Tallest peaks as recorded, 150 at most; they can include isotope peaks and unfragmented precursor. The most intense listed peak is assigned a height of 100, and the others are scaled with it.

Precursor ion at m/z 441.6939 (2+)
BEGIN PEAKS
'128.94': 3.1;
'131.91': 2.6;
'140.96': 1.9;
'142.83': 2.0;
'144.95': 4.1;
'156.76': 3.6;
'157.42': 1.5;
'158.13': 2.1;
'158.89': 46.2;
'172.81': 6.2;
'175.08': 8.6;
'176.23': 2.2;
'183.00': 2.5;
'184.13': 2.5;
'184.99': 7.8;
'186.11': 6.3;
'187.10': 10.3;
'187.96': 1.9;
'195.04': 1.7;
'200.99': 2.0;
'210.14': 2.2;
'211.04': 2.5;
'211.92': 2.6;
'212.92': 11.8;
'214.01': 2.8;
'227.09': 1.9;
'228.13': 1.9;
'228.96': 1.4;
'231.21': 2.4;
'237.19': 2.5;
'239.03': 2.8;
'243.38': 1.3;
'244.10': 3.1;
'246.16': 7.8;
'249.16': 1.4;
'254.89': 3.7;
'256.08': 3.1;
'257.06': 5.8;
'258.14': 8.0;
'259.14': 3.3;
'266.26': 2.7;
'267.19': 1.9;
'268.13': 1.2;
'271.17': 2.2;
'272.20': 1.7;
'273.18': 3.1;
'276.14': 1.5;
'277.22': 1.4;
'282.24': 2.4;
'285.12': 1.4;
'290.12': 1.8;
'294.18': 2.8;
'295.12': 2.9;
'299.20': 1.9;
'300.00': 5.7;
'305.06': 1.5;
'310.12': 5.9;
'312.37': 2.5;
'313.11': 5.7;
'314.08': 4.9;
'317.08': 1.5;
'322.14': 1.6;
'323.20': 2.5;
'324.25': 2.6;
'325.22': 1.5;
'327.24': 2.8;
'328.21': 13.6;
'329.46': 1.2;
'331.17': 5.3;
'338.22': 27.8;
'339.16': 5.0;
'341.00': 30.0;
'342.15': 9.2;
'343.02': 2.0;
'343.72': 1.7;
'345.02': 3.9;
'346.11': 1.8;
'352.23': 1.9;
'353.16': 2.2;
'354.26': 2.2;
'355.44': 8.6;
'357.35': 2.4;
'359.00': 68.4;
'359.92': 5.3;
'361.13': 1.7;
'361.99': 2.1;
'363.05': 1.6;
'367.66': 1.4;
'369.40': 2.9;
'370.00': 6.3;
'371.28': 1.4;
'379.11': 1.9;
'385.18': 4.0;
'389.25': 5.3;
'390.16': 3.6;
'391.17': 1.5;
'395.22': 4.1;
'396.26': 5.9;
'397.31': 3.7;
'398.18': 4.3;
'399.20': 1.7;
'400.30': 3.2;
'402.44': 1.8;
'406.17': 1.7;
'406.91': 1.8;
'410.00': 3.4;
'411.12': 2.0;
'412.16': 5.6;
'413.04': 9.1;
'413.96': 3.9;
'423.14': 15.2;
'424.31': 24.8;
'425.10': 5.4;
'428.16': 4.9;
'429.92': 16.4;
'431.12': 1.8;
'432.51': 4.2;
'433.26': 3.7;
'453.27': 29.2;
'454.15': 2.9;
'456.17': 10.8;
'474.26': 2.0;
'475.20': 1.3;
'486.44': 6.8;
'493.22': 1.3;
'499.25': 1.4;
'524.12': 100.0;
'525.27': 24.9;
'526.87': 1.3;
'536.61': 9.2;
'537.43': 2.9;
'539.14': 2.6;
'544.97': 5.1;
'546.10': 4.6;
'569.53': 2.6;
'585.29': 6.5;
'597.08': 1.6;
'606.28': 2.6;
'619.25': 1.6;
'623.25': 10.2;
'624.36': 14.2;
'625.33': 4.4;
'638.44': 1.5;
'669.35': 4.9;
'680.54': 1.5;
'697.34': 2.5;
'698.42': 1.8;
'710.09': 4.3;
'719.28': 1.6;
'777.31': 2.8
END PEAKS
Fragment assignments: 175.08 (y1), 338.22 (y2), 453.27 (y3), 524.12 (y4), 359.00 (b3), 429.92 (b4), 341.00 (b3-H2O), 144.95 (a2), 158.89 (imm W), 359.92 (b3 isotope), 454.15 (y3 isotope), 525.27 (y4 isotope)
Best candidate: DGWADYR
Confidence in the match: 99%
Close rivals: -
Modifications: none
Chemical formula: C39H51N11O13
Bond coverage: 4 of 6
Source protein: Ion-translocating oxidoreductase complex subunit C (rsxC, P58324)
Protein positions: 122-128
Order not shown by the fragments: D1-W3

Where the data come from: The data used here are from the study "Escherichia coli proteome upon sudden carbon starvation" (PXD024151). Sampled organism(s): Escherichia coli. The sample: material: cells. The peptides result from digestion with trypsin. Data were collected with CID fragmentation on LTQ Orbitrap Elite. MS2 resolution: low (0.5 m/z tolerance).